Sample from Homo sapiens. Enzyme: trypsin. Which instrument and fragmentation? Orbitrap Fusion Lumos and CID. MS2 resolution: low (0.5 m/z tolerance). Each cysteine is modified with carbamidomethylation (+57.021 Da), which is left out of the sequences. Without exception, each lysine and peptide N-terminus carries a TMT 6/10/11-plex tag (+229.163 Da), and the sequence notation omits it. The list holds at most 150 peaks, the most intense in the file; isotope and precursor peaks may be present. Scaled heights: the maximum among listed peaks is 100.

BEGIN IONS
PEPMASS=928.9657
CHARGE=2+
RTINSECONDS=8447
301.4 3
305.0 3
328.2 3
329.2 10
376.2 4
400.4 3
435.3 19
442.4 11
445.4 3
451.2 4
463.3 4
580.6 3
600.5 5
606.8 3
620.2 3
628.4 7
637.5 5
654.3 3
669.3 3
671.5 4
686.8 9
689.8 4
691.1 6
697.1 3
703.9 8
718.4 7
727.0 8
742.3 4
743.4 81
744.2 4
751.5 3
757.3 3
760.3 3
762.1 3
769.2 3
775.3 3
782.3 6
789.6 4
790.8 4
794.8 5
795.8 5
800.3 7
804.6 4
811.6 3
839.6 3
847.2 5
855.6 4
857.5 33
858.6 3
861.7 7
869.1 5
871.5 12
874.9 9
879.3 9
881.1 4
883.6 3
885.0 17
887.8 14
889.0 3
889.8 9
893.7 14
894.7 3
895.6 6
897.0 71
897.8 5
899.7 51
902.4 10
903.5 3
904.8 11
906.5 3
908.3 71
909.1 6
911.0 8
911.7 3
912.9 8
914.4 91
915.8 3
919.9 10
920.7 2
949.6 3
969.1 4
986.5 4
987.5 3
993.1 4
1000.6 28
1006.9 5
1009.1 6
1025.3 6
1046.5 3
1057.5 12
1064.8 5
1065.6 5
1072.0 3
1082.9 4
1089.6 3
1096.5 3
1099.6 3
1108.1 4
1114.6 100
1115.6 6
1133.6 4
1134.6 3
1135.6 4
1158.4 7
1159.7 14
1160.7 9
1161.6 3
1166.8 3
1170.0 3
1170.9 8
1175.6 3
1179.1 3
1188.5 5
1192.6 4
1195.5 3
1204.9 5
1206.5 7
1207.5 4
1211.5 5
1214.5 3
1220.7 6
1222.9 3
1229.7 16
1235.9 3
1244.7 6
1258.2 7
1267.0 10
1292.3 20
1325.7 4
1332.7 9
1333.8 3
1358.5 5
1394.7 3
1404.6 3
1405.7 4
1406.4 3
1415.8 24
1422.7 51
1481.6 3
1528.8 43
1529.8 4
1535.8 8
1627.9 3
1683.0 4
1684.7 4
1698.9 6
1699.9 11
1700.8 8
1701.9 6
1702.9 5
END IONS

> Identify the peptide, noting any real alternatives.
VIGEDGAEGYSDLFR
Confidence: 0.99

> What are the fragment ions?
a1 at 301.4; b1 at 329.2; y3 at 435.3; b2 at 442.4; a4 at 600.5; b4 at 628.4; y5 at 637.5; b5 at 743.4; y7 at 857.5; y7 iso1 at 858.6; b7 at 871.5; precursor-H2O 2+ at 919.9; y8 at 986.5; y8 iso1 at 987.5; b8 at 1000.6; y9 or b9 at 1057.5; y10-H2O at 1096.5; y10 at 1114.6; y10 iso1 at 1115.6; b10 at 1220.7; y11 at 1229.7; y13 at 1415.8; b12 at 1422.7; y14 at 1528.8; y14 iso1 at 1529.8; b13 at 1535.8

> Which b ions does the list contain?
b1, b2, b4, b5, b7, b8, b10, b12 and b13.